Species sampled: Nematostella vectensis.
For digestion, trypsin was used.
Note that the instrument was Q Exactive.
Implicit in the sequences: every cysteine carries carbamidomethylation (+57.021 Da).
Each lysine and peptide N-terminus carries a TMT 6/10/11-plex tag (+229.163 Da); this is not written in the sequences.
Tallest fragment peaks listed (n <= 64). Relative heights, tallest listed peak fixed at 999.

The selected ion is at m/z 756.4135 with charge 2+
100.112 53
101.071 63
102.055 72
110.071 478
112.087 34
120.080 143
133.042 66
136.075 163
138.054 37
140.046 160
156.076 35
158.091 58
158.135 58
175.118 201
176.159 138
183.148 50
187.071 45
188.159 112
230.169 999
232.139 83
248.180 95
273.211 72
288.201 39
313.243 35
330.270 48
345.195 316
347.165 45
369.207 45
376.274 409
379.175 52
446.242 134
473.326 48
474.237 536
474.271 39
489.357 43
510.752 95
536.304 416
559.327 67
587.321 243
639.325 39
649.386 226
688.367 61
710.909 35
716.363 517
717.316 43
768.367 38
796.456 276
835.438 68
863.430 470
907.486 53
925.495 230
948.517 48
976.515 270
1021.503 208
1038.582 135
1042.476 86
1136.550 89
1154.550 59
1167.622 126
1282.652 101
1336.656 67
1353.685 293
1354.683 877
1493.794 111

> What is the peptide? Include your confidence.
{"DEIEFICK": 0.99}

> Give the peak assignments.
  230.169 tag ion
  474.237 b2
  716.363 b4
  863.430 b5
  536.304 y2
  376.274 y1
  345.195 b1
  796.456 y4
  976.515 b6
  587.321 b3
  925.495 y5
  649.386 y3
  120.080 immonium F
  1038.582 y6
  446.242 a2
  1167.622 y7
  1136.550 b7
  102.055 immonium E
  835.438 a5
  559.327 a3
  133.042 immonium C(cam)
  688.367 a4
  907.486 y5-H2O
  948.517 a6

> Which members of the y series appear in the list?
y1, y2, y3, y4, y5, y6 and y7.

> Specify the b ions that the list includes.
b1, b2, b3, b4, b5, b6 and b7.

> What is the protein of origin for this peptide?
T-complex protein 1 subunit delta (NEMVEDRAFT_v1g176357, A7T288), residues 279 to 286.

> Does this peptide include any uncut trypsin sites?
Missed cleavages: none.